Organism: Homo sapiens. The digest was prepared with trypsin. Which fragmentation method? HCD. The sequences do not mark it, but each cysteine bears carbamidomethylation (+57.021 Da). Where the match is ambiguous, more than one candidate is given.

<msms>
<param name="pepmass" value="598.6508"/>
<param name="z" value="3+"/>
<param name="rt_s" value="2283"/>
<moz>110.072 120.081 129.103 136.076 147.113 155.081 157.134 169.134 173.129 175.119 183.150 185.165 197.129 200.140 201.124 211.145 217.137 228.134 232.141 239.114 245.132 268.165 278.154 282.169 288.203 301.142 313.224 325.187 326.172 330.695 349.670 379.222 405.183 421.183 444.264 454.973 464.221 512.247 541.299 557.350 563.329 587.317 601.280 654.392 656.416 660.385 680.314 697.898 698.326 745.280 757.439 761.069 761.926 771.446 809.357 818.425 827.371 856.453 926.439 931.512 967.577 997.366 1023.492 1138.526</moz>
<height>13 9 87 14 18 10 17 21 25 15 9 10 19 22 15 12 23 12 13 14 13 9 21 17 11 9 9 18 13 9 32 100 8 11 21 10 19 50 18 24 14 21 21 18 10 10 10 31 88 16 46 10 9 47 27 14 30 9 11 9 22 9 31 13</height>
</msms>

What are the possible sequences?
#1 ALKMIVDPVEPHGEMK	99%

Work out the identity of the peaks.
Imm-H	110.072
y1-18	129.103
y1	147.113
a2	157.134
internal PV-28	169.134
internal PV	197.129
internal MI-28	217.137
internal MI	245.132
y2	278.154
y5^2	301.142
b3	313.224
internal PVE	326.172
y6^2	349.670
y7-18^2	405.183
internal EPHG	421.183
b4	444.264
y4	464.221
y9^2	512.247
b5	557.350
y5	601.280
b6	656.416
y6-18	680.314
y6	698.326
b7	771.446
y7-18	809.357
y7	827.371
y8	926.439
b9	967.577
y9	1023.492
y10	1138.526